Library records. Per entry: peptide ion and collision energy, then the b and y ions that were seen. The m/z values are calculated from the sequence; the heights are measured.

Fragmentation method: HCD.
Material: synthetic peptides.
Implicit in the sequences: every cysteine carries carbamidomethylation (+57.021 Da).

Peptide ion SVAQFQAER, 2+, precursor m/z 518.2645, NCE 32
175.119 12 y_1
187.108 61 b_2
252.132 1 y_4^2
258.145 11 b_3
304.162 5 y_2
325.666 2 y_5^2
375.199 17 y_3
386.203 3 b_4
389.696 3 y_6^2
425.214 4 y_7^2
474.749 1 y_8^2
503.257 25 y_4
533.272 1 b_5
650.326 81 y_5
732.367 1 b_7
778.384 32 y_6
849.421 100 y_7
948.490 1 y_8

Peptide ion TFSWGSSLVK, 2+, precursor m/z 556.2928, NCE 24
147.113 4 y_1
246.181 1 y_2
249.123 43 b_2
336.155 9 b_3
359.265 1 y_3
388.719 1 y_7^2
432.235 5 y_8^2
446.297 1 y_4
505.769 3 y_9^2
522.235 1 b_4
533.329 3 y_5
579.256 1 b_5
590.351 26 y_6
666.288 1 b_6
776.430 21 y_7
863.462 100 y_8
866.404 1 b_8
965.473 1 b_9
1010.531 2 y_9

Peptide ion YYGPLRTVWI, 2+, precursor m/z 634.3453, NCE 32
132.102 7 y_1
318.181 12 y_2
327.134 11 b_2
674.398 3 y_5
750.393 4 b_6
851.441 8 b_7
884.535 16 y_7
941.557 100 y_8
950.509 34 b_8
1104.620 18 y_9
1136.589 8 b_9

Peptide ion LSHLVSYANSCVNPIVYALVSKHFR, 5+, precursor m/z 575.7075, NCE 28
175.119 8 y_1
201.123 9 b_2
322.187 4 y_2
337.690 3 y_5^2
338.182 4 b_3
387.224 5 y_6^2
436.237 4 b_8^2
443.767 6 y_7^2
459.246 8 y_3
477.282 24 y_12^3
479.285 14 y_8^2
493.259 5 b_9^2
536.775 10 b_10^2
550.335 13 b_5
560.817 32 y_9^2
587.341 5 y_4
610.351 100 y_10^2
630.673 3 y_16^3
637.367 13 b_6
666.324 6 b_12^2
666.893 4 y_11^2
674.373 15 y_5
692.367 5 y_18^3
715.419 75 y_12^2
723.346 10 b_13^2
772.441 29 y_13^2
773.442 25 y_6
800.430 13 b_7
821.975 14 y_14^2
871.467 10 b_8
886.526 6 y_7
901.990 8 y_15^2
945.506 6 y_16^2
957.563 8 y_8
1120.626 6 y_9

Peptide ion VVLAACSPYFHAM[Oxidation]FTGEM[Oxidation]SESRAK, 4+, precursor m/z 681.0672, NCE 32
147.113 12 y_1
199.144 100 b_2
312.228 30 b_3
383.265 8 b_4
412.700 6 y_7^2
454.302 5 b_5
461.283 11 y_4
505.732 5 y_9^2
674.301 21 y_17^3
677.358 19 y_6
703.308 19 y_12^2
703.312 19 y_18^3
756.655 12 y_19^3
780.334 7 y_20^3
807.356 17 y_14^2
824.393 11 y_7
880.890 10 y_15^2
1010.457 10 y_9
1010.948 45 y_17^2
1022.952 29 b_18^2
1054.464 34 y_18^2
1111.505 7 y_10
1134.480 10 y_19^2
1169.998 9 y_20^2

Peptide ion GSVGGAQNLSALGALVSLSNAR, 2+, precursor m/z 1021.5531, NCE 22
175.119 17 y_1
246.156 7 y_2
360.199 13 y_3
429.209 5 b_6
447.231 40 y_4
557.268 8 b_7
560.315 20 y_5
647.347 98 y_6
671.311 9 b_8
746.416 42 y_7
784.395 31 b_9
859.500 35 y_8
899.992 21 y_19^2
930.537 21 y_9
942.464 18 b_11
949.526 15 y_20^2
987.558 100 y_10
1055.548 35 b_12
1100.642 49 y_11
1112.569 8 b_13
1171.679 38 y_12
1183.607 16 b_14
1258.711 73 y_13
1296.691 7 b_15
1371.795 19 y_14
1395.759 30 b_16
1485.838 27 y_15

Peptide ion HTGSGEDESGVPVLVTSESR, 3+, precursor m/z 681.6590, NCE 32
175.119 12 y_1
262.151 10 y_2
478.226 11 y_4
494.277 33 y_9^2
569.231 8 b_6
579.273 30 y_5
678.342 36 y_6
684.258 12 b_7
791.426 51 y_7
813.301 3 b_8
890.494 14 y_8
900.333 3 b_9
957.354 56 b_10
987.547 100 y_9
1056.423 42 b_11
1252.544 3 b_13

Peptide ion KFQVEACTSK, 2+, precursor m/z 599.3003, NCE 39
147.113 63 y_1
234.145 58 y_2
276.171 38 b_2
335.193 54 y_3
404.229 21 b_3
495.223 79 y_4
566.260 100 y_5
632.340 18 b_5
695.303 96 y_6
703.377 22 b_6
794.371 90 y_7
922.430 61 y_8
1069.498 63 y_9

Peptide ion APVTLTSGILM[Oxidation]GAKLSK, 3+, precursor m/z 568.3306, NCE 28
147.113 7 y_1
169.097 33 b_2
234.145 10 y_2
268.166 14 b_3
302.195 1 y_6^2
347.229 6 y_3
369.213 7 b_4
375.713 5 y_7^2
432.255 12 y_8^2
475.324 4 y_4
482.297 5 b_5
517.307 11 y_10^2
560.823 15 y_11^2
583.345 1 b_6
603.382 19 y_6
611.347 47 y_12^2
667.889 31 y_13^2
718.413 100 y_14^2
727.398 6 b_8
735.423 1 b_15^2
750.418 20 y_7
767.947 52 y_15^2
816.474 8 y_16^2
840.483 9 b_9
863.502 16 y_8
953.567 1 b_10
976.586 1 y_9
1033.607 6 y_10
1120.639 7 y_11
1221.687 6 y_12
1334.771 1 y_13

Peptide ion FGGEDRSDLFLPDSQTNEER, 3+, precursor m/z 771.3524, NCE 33
175.119 15 y_1
205.097 2 b_2
304.162 12 y_2
432.678 5 b_8^2
538.236 49 y_9^2
547.247 6 y_4
594.778 4 y_10^2
648.295 22 y_5
776.353 8 y_6
863.385 47 y_7
864.348 31 b_8
977.432 39 b_9
978.412 45 y_8
1075.465 100 y_9
1124.501 54 b_10
1188.549 5 y_10
1237.585 29 b_11

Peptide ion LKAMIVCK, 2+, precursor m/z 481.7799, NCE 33
147.113 13 y_1
242.186 21 b_2
307.143 78 y_2
313.223 9 b_3
361.190 1 y_6^2
406.212 40 y_3
425.238 45 y_7^2
444.264 4 b_4
519.296 18 y_4
557.348 2 b_5
650.336 25 y_5
656.416 2 b_6
721.374 100 y_6
816.447 1 b_7
849.469 10 y_7

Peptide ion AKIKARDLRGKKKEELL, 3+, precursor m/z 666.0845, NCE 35
132.102 6 y_1
200.139 10 b_2
245.186 10 y_2
313.223 4 b_3
526.838 4 b_9^2
550.843 7 y_9^2
607.385 74 y_10^2
619.396 2 b_11^2
631.366 3 y_5
668.457 2 b_6
683.444 6 b_12^2
747.491 11 b_13^2
759.461 3 y_6
778.468 2 y_13^2
783.484 100 b_7
812.012 9 b_14^2
842.515 3 y_14^2
876.534 19 b_15^2
899.057 6 y_15^2
933.076 4 b_16^2

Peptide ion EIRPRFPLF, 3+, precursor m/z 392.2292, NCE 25
166.086 66 y_1
279.170 1 y_2
326.698 5 b_5^2
399.235 1 b_3
400.232 39 b_6^2
448.759 10 b_7^2
466.777 3 y_7^2
496.288 73 b_4
505.301 100 b_8^2
523.319 1 y_8^2
896.510 1 b_7

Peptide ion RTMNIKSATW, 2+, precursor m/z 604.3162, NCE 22
205.097 29 y_1
306.145 55 y_2
377.182 8 y_3
451.747 20 b_8^2
464.214 14 y_4
502.271 100 b_9^2
503.239 11 b_4
592.309 12 y_5
616.324 62 b_5
744.419 54 b_6
831.451 15 b_7
902.488 45 b_8